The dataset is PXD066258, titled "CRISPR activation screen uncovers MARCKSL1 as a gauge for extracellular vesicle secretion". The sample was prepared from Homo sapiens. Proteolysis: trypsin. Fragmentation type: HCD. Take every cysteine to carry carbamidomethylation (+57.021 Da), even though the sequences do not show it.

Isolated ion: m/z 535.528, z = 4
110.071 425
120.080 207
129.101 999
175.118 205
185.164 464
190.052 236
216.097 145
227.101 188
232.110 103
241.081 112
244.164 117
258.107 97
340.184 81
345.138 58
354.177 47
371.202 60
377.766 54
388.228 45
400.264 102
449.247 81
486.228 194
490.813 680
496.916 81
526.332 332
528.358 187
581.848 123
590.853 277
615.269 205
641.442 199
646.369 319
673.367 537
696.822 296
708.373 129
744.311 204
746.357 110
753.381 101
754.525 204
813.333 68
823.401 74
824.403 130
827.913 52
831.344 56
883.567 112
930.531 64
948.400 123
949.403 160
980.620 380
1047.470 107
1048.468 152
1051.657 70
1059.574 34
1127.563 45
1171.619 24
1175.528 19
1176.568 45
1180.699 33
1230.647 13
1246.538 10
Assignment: KNQDEESQEAPELLKRPK (prob. 99%)
Formula: C90H151N27O33
Monoisotopic mass: 2138.0968 Da
Explained intensity: 57%
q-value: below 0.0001
Source protein: ATP-binding cassette sub-family F member 1 (ABCF1, Q8NE71)
Taxon: Homo sapiens
Measured neutral mass: 2138.083 Da
Order not shown by the fragments: K1-Q3, P17-K18
Assigned peaks:
y1-H2O 129.101
SQ internal 216.097
PE internal 227.101
y2 244.164
QE internal 258.107
PEL internal 340.184
ESQ internal 345.138
b3-NH3 354.177
b3 371.202
y6++ 377.766
y3 400.264
b4 486.228
y8++ 490.813
y9++ 526.332
y4 528.358
y10-H2O++ 581.848
y10++ 590.853
b5 615.269
y5 641.442
y11-NH3++ 646.369
b6 744.311
y6 754.525
b7-H2O 813.333
b7 831.344
y7 883.567
y8 980.620
y9 1051.657
y10 1180.699